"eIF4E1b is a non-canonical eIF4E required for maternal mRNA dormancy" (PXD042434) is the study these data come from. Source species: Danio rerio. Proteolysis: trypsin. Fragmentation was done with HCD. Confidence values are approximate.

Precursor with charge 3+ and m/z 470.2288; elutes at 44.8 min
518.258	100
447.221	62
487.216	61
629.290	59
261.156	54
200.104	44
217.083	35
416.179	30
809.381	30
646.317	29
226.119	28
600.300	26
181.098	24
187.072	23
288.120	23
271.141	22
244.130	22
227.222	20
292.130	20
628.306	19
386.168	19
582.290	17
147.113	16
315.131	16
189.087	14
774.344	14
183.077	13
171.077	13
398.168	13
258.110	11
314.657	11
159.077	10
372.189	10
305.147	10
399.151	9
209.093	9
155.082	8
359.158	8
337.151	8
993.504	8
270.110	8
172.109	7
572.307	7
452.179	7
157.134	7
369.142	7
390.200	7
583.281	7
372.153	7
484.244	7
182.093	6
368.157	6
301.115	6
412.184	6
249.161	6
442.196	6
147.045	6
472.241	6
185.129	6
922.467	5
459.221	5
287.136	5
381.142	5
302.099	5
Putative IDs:
1) TDAQALYQAGENK: very strong, 99%
Modifications: none; Monoisotopic mass: 1407.6630 Da; Mass error: +1.1 ppm; Intensity explained: 78%; Bonds covered: 11 of 12; From protein: Annexin (anxa11a, B8A4V2); Protein positions: 380-392; Measured neutral mass: 1407.665 Da; Residues the ladder does not order: T1-D2
Peaks accounted for: y1 at 147.11, internal AL-CO at 157.13, internal DA-CO at 159.08, internal AQ-CO at 172.11, internal AL at 185.13, internal DA at 187.07, a2 at 189.09, internal AQ at 200.10, b2 at 217.08, y2-NH3 at 244.13, internal AGE at 258.11, y2 at 261.16, b3-H2O at 270.11, internal AQA at 271.14, b3 at 288.12, internal YQ at 292.13, internal GEN at 301.12, y6-H2O++ at 314.66, internal DAQ at 315.13, internal AGEN at 372.15, y3-H2O at 372.19, internal DAQA at 386.17, y3 at 390.20, b4-H2O at 398.17, b4-NH3 at 399.15, b4 at 416.18, y4 at 447.22, a5 at 459.22, b5 at 487.22, y5 at 518.26, a6 at 572.31, b6-H2O at 582.29, b6 at 600.30, y6-H2O at 628.31, y6-NH3 at 629.29, y6 at 646.32, y7 at 809.38, y8 at 922.47, y9 at 993.50